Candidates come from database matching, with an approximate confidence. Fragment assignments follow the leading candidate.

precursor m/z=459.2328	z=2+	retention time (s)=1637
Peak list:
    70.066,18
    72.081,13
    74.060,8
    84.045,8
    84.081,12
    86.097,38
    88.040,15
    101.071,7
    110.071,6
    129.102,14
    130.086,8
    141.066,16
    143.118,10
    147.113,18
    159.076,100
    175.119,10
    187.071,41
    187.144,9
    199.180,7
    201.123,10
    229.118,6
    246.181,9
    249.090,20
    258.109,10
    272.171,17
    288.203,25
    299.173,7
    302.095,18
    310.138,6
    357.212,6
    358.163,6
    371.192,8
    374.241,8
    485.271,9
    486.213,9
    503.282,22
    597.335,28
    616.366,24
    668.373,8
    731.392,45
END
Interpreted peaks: 147.113 y1 | 246.181 y2 | 374.241 y3 | 503.282 y4 | 616.366 y5 | 731.392 y6 | 187.071 b2 | 302.095 b3 | 129.102 y1-H2O | 130.086 y1-NH3 | 357.212 y3-NH3 | 485.271 y4-H2O | 88.040 a1 | 159.076 a2 | 201.123 internal-DL-CO | 229.118 internal-DL | 258.109 internal-EQ | 358.163 internal-DLE | 371.192 internal-LEQ | 72.081 imm V | 84.045 imm E-H2O | 84.081 imm K-NH3 | 86.097 imm L/I | 101.071 imm Q
Rank 1: DADLEQVK
Estimated confidence: 99%
Theoretical neutral mass: 916.4502 Da
Precursor mass error: +0.9 ppm
Bond coverage: 6 of 7
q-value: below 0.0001
From protein: Galactokinase (RAM_12285, A0A9R0NUN5)
Position in protein: 356-363
Precursor neutral mass: 916.451 Da
Order not shown by the fragments: D1-A2

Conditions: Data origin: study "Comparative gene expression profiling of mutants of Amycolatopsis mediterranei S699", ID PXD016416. Organism: Amycolatopsis mediterranei S699. The sample: material: cells. The proteins had been digested by trypsin. The instrument used was Q Exactive.